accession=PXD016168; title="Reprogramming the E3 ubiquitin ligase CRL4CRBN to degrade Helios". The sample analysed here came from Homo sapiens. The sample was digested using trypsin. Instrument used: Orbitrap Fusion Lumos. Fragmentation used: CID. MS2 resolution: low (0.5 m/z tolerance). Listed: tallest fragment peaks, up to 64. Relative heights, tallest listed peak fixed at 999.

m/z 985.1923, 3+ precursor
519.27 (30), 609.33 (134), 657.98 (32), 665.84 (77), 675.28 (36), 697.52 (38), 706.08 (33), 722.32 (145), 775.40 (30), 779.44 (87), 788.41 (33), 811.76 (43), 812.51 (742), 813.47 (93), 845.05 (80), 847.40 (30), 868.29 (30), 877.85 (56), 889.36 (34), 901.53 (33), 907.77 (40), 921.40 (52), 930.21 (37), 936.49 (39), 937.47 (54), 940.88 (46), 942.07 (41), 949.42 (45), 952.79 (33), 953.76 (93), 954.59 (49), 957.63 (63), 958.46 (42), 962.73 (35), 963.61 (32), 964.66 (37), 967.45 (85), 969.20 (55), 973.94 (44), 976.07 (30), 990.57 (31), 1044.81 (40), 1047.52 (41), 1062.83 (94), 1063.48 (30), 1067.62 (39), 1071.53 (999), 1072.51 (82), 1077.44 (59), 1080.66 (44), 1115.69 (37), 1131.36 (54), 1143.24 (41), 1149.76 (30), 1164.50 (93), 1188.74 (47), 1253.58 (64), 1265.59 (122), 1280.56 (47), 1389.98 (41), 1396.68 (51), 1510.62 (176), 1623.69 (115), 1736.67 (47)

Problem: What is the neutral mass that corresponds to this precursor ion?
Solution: 2952.555 Da, where the mass equals 3 times (m/z − 1.00728).

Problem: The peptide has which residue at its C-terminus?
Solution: Arginine, R.

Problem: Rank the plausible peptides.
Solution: [TMT6plex]-LLLQDPGNHLINMTSSTTLNLSADR [firm]

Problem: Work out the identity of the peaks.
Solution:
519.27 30 ?
609.33 134 b9++
657.98 32 ?
665.84 77 b10++
675.28 36 y6
697.52 38 b4
706.08 33 ?
722.32 145 b11++
775.40 30 ?
779.44 87 b12++
788.41 33 y7
811.76 43 ?
812.51 742 y15++ or b5
813.47 93 ?
845.05 80 b13++
847.40 30 ?
868.29 30 ?
877.85 56 ?
889.36 34 y8
901.53 33 ?
907.77 40 ?
921.40 52 ?
930.21 37 ?
936.49 39 ?
937.47 54 y17++
940.88 46 ?
942.07 41 ?
949.42 45 ?
952.79 33 ?
953.76 93 ?
954.59 49 ?
957.63 63 ?
958.46 42 ?
962.73 35 ?
963.61 32 ?
964.66 37 ?
967.45 85 ?
969.20 55 ?
973.94 44 ?
976.07 30 ?
990.57 31 y9
1044.81 40 ?
1047.52 41 ?
1062.83 94 y20-H2O++ or y20-NH3++
1063.48 30 b8-NH3
1067.62 39 ?
1071.53 999 y20++
1072.51 82 ?
1077.44 59 y10
1080.66 44 b8
1115.69 37 ?
1131.36 54 ?
1143.24 41 ?
1149.76 30 ?
1164.50 93 y11
1188.74 47 ?
1253.58 64 b21++
1265.59 122 y12
1280.56 47 ?
1389.98 41 ?
1396.68 51 y13
1510.62 176 y14
1623.69 115 y15
1736.67 47 ?